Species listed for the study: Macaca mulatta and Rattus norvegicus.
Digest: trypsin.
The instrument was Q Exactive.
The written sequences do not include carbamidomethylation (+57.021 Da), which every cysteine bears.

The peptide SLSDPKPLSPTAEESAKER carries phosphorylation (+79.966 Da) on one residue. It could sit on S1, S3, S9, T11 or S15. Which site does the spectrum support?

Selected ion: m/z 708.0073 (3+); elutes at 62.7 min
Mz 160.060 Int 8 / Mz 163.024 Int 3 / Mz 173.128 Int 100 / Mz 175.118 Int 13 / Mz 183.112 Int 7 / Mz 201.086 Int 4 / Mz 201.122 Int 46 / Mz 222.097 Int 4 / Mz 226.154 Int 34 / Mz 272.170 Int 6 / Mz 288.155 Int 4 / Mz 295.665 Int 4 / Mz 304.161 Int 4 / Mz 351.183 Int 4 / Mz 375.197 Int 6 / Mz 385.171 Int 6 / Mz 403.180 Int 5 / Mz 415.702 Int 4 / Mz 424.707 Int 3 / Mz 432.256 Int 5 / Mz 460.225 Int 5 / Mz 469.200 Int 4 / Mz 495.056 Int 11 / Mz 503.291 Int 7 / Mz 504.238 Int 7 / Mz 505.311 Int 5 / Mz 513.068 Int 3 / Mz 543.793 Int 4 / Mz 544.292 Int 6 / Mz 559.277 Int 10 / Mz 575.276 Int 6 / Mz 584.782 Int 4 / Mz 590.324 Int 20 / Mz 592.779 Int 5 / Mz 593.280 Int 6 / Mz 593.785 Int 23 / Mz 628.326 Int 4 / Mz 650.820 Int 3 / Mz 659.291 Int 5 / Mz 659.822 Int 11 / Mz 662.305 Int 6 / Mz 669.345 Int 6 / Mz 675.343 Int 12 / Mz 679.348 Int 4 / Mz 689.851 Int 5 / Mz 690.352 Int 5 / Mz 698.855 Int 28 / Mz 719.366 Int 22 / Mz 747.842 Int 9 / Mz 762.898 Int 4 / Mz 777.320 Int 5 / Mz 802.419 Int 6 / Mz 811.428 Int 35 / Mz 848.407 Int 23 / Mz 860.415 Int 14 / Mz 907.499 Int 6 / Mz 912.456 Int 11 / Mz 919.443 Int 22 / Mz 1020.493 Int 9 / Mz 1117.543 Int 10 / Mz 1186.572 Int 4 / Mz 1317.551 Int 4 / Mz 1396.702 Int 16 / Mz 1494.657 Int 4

Agreement with y10(2+) at 559.277, y9 at 1020.493 and y10 at 1117.543 is found for S9 but not for T11. Take b6 at 628.326, y13(2+) at 747.842 and y15(2+) at 860.415: this evidence fits S9 and not S3. Checked against y6 at 719.366, y7 at 848.407 and y8 at 919.443: S9 fits, no fit for S15. The site is S9, and the peptide is written SLSDPKPLS(ph)PTAEESAKER.

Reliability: 99%
Ions assigned:
173.128 a2
175.118 y1
183.112 b2-H2O
201.086 internal AE
201.122 b2
226.154 internal PK
288.155 b3
295.665 y5(2+)
304.161 y2
351.183 y6-H2O(2+)
385.171 b4-H2O
403.180 b4
415.702 y7-H2O(2+)
424.707 y7(2+)
432.256 y3
460.225 y8(2+)
503.291 y4
559.277 y10(2+)
590.324 y5
593.280 b11-H2O(2+)
628.326 b6
675.343 p-H3PO4(3+)
698.855 y13-H3PO4(2+)
719.366 y6
747.842 y13(2+)
762.898 y14-H3PO4(2+)
811.428 y15-H3PO4(2+)
848.407 y7
860.415 y15(2+)
912.456 y17-H3PO4(2+)
919.443 y8
1020.493 y9
1117.543 y10
1186.572 y11-H3PO4
1396.702 y13-H3PO4